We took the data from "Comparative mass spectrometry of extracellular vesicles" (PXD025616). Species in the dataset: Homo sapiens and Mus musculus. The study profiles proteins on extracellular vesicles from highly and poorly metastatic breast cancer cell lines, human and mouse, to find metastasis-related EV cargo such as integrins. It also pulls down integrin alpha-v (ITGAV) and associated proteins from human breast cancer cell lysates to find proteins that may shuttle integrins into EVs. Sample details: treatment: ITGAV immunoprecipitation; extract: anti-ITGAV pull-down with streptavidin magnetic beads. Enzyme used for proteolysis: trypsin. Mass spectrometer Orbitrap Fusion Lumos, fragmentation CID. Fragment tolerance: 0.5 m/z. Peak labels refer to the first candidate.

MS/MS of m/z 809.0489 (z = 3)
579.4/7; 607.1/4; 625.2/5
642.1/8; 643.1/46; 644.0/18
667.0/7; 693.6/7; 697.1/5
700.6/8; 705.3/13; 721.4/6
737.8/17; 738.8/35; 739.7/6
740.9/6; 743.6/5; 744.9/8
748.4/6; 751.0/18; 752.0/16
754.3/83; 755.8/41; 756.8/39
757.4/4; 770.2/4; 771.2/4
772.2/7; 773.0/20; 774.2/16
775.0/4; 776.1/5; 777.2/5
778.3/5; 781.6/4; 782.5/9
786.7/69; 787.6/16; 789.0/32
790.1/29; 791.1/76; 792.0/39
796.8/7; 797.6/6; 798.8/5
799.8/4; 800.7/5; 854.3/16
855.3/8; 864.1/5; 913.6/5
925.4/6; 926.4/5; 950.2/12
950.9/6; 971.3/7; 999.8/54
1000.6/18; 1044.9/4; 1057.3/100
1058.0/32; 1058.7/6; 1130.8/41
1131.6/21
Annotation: y5+ 642.1 | y6+ +D 757.4 | y7+ +P 854.3 | y8+ +A 925.4 | b10++ 579.4 | b13++ +DLD 751.0 | b14++ +A 786.7 | b17++ +PDD 950.2 | b18++ +V 999.8 | b19++ +D 1057.3 | b19+++ 705.3 | b20++ +F 1130.8 | b20+++ 754.3 | y7+ isotope 855.3
Possible peptides:
* GDPRAIVEYRDLDAPDDVDFF (very high, 99%)
Modified residues: none; Matched intensity: 39%; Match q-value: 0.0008